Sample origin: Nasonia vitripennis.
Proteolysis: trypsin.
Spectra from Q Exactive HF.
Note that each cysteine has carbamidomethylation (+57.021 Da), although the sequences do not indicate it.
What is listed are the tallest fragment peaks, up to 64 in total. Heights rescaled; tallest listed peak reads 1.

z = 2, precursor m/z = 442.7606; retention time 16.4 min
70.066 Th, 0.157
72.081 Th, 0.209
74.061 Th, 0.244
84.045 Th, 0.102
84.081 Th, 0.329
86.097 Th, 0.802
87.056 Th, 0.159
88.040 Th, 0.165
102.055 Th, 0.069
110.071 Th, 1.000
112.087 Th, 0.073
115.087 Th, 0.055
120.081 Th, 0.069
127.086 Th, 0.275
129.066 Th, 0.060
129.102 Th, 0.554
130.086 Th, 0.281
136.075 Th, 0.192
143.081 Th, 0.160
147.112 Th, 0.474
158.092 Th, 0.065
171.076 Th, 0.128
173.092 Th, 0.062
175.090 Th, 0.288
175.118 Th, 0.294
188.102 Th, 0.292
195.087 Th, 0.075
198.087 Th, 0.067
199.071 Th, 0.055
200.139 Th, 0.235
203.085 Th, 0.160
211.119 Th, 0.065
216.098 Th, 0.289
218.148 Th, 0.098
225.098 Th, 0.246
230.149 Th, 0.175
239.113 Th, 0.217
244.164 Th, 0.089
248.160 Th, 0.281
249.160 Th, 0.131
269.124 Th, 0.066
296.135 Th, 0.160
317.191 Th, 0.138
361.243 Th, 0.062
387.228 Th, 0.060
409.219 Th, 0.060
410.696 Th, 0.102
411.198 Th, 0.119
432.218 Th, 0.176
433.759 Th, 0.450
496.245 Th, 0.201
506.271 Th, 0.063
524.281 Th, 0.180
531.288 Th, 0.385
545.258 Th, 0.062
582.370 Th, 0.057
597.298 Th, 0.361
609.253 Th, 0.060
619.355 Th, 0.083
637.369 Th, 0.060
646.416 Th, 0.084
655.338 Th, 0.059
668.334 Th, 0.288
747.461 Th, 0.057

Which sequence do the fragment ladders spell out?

Precursor at m/z 442.7606 and 2+, hence neutral mass 883.507 Da.

y ladder, read from the C-terminal end, beginning with water plus a proton (19.018):
y1 147.112: +128.094 = K
y2 248.160: +101.048 = T
y3 361.243: +113.083 = L/I
y? 646.416: +285.173 = a stretch of undetermined residues
y? 747.461: +101.045 = T
From the last y ion up to MH+: 137.05 = H

Stepping through the b ions from the N-terminus, beginning from a proton (1.007):
b2 239.113: +238.106 = a gap that could be H + T
b4 411.198: +172.085 = a gap that could be A + T
b5 524.281: +113.083 = L/I
b6 637.369: +113.088 = L/I
MH+ less water exceeds the last b ion by 229.13, corresponding to a gap that could be K + T

What the steps support is HT[172.085]LLTK; they leave the rest open. I and L are not distinguished.

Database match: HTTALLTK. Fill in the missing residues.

Gap 172.085 -> TA (172.085)
The whole peptide comes to 883.513 Da, against 883.507 measured.

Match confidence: 90%
Explained peaks:
- 147.112: y1 +K
- 248.160: y2 +T
- 361.243: y3 +L
- 646.416: y6 +TAL
- 747.461: y7 +T
- 239.113: b2 +HT
- 411.198: b4 +TA
- 524.281: b5 +L
- 637.369: b6 +L
- 129.102: y1-H2O
- 130.086: y1-NH3
- 230.149: y2-H2O
- 506.271: b5-H2O
- 619.355: b6-H2O
- 211.119: a2
- 433.759: p-H2O²⁺
- 74.061: imm T
- 84.081: imm K-NH3
- 86.097: imm L/I
- 110.071: imm H